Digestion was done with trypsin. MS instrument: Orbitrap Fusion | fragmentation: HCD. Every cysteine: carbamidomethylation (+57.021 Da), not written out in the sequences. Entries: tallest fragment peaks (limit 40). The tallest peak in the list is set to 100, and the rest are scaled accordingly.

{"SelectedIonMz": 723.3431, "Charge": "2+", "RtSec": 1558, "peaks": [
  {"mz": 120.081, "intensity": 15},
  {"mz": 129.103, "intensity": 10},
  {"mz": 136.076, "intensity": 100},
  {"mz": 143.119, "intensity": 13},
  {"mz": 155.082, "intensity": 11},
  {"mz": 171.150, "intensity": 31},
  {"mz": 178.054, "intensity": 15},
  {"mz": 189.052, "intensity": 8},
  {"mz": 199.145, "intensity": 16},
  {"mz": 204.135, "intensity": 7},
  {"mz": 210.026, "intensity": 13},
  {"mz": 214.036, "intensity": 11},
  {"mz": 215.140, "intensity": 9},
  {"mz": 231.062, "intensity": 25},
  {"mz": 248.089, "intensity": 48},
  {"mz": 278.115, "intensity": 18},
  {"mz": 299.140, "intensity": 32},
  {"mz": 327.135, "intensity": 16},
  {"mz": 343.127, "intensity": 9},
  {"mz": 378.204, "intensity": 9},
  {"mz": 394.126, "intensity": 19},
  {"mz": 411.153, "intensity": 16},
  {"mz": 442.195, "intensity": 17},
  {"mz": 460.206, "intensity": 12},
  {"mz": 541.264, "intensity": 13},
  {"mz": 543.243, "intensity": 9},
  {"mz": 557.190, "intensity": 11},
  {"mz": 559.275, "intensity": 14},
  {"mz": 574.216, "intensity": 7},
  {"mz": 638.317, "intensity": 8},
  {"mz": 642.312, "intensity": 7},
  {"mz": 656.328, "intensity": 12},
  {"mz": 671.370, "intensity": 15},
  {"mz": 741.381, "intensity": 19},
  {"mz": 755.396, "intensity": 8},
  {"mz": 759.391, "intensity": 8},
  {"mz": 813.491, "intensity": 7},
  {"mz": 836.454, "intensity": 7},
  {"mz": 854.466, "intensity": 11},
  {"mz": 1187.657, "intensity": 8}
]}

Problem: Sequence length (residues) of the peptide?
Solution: Length: 13 residues.

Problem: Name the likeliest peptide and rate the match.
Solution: VVSGDTVTIYYND
Conf.: almost certain, 99%
Other candidates: none

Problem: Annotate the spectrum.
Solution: immonium Y 136.076 | a2 171.150 | b2 199.145 | int TI 215.140 | y2-NH3 231.062 | y2 248.089 | int YN 278.115 | int YY-CO 299.140 | int YY 327.135 | int TIY 378.204 | y3-NH3 394.126 | y3 411.153 | b6-H2O 541.264 | y4-NH3 557.190 | b6 559.275 | y4 574.216 | b8-H2O 741.381 | b8 759.391 | b9-H2O 854.466

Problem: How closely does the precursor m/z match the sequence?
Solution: Taking 723.3434 as the calculated m/z, the error equals -0.4 ppm.

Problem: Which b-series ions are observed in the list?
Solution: b2, b6 and b8.